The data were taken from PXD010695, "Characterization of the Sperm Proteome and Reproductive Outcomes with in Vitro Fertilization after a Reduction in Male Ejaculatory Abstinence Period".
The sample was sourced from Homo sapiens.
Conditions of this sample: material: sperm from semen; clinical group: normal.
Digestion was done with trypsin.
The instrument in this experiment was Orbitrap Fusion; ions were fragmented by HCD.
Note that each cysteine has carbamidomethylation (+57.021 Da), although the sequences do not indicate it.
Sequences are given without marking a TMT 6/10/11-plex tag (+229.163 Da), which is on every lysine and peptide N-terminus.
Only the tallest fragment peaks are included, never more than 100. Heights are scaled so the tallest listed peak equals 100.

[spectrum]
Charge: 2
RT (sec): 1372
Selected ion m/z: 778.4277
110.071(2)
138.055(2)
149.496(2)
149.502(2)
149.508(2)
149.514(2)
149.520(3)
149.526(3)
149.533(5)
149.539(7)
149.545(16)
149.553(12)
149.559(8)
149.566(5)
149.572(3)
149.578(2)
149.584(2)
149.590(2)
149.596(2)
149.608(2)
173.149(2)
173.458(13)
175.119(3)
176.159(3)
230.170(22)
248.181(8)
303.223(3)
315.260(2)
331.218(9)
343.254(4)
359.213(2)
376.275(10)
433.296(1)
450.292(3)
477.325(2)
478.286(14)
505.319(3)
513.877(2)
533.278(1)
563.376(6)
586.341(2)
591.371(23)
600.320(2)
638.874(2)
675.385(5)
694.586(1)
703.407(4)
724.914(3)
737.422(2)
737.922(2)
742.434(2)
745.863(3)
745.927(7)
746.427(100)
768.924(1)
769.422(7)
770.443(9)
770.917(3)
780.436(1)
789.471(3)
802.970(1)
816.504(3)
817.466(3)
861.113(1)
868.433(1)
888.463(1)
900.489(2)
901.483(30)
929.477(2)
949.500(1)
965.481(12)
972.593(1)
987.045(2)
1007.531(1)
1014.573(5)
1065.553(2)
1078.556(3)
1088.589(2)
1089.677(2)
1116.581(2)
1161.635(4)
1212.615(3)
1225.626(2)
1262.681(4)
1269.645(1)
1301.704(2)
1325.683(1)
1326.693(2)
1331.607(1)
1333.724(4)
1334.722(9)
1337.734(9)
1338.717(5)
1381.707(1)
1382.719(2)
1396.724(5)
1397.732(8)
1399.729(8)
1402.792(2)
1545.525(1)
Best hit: TFLPEM(ox)SEK (confidence 99%)
PTMs: oxidation on M6
Monoisotopic mass: 1554.8369 Da
Measured neutral mass: 1554.841 Da
Residues whose order the peaks leave open: M6-S7
Annotated peaks:
* 230.17 = cleaved tag
* 303.22 = a1
* 331.22 = b1
* 376.28 = y1
* 450.29 = a2
* 478.29 = b2
* 505.32 = y2
* 563.38 = a3
* 591.37 = b3
* 675.39 = y4-CH4SO
* 746.43 = p-CH4SO^2+
* 769.42 = p-H2O^2+
* 789.47 = a5
* 817.47 = b5
* 868.43 = y5
* 901.48 = y6-CH4SO
* 965.48 = y6
* 1014.57 = y7-CH4SO
* 1078.56 = y7
* 1116.58 = b8-CH4SO
* 1161.64 = y8-CH4SO
* 1225.63 = y8